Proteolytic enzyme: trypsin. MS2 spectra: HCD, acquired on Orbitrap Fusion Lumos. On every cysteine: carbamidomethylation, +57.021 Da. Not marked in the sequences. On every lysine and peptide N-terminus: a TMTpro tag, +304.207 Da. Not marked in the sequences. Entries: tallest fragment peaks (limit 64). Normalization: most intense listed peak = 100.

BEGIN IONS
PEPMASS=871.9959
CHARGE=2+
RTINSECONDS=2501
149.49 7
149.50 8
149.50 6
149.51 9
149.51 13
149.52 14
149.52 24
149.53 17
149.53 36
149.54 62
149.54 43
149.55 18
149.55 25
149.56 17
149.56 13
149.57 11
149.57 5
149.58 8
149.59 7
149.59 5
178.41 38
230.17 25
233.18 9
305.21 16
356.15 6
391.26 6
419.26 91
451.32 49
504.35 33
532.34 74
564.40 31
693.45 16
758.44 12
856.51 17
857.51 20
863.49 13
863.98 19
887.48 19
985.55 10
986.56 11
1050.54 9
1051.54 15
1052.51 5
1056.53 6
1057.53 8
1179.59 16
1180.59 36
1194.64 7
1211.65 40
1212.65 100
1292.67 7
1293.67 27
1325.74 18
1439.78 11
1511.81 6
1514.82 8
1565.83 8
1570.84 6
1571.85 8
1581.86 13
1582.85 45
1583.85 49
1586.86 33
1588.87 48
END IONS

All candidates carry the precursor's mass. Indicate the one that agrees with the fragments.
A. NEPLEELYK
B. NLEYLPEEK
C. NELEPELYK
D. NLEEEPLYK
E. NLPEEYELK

Candidate E: NLPEEYELK. Count the b and y ions that match: 7 for A, 5 for B, 5 for C, 5 for D and 13 for E.

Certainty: firm, 99%
Matched peaks: 305.21 = whole tag, 356.15 = internal PEE, 391.26 = a1+, 419.26 = b1+, 451.32 = y1+, 504.35 = a2+, 532.34 = b2+, 564.40 = y2+, 693.45 = y3+, 758.44 = b4+, 856.51 = y4+, 887.48 = b5+, 985.55 = y5+, 986.56 = y5+ isotope, 1050.54 = b6+, 1179.59 = b7+, 1211.65 = y7+, 1292.67 = b8+